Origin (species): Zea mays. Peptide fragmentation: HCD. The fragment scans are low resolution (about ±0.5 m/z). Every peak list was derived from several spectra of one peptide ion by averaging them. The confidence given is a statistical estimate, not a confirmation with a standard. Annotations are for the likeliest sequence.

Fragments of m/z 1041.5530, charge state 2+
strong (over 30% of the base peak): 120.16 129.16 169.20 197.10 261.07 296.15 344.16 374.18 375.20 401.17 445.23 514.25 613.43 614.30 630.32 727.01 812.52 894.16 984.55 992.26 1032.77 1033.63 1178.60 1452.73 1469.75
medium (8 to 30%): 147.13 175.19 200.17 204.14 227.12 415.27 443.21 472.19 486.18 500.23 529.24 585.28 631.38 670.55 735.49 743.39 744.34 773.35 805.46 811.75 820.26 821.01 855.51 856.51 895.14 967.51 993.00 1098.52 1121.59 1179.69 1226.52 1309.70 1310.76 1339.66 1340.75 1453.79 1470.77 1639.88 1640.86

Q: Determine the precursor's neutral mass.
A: First m/z − 1.00728, then × 2: 2081.091 Da.

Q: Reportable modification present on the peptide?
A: Yes. Mods: carbamidomethylation on C7.

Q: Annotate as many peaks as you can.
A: y(1) +K 147.13, y(2) +G 204.14, y(3) +G 261.07, y(4) +L 374.18, y(5) +A 445.23, y(7) +GQ 630.32, y(8) +I 743.39, y(9) +L 856.51, y(10) +Q 984.55, y(11) +H 1121.59, y(12) +G 1178.60, y(13) +M 1309.70, y(14) +C[Carbamidomethyl] 1469.75, y(14)(2+) 735.49, y(16) +GI 1639.88, y(17)(2+) +F 894.16, y(19)(2+) +PV 992.26, b(2) +VP 197.10, b(3) +V 296.15, b(4) +F 443.21, b(5) +G 500.23, b(6) +I 613.43, b(7) +C[Carbamidomethyl] 773.35, b(10) +MGH 1098.52, b(11) +Q 1226.52, b(12) +L 1339.66, b(12)(2+) 670.55, b(13) +I 1452.73, b(13)(2+) 727.01, y(1)-H2O 129.16, y(10)-NH3 967.51, a(2) 169.20, a(4) 415.27, a(5) 472.19, a(6) 585.28, precursor-H2O(2+) 1032.77, immonium F 120.16, y(7) 13C 631.38, y(12) 13C 1179.69, y(13) 13C 1310.76, b(12) 13C 1340.75, b(13) 13C 1453.79, y(14) 13C 1470.77, y(16) 13C 1640.86

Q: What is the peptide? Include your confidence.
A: VPVFGIC[Carbamidomethyl]MGHQLIGQALGGK (high)

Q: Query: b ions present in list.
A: b2, b3, b4, b5, b6, b7, b10, b11, b12 and b13.

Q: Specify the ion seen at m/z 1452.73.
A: At m/z 1452.73: b(13), corresponding to the first 13 residues (VPVFGICMGHQLI), charge 1+.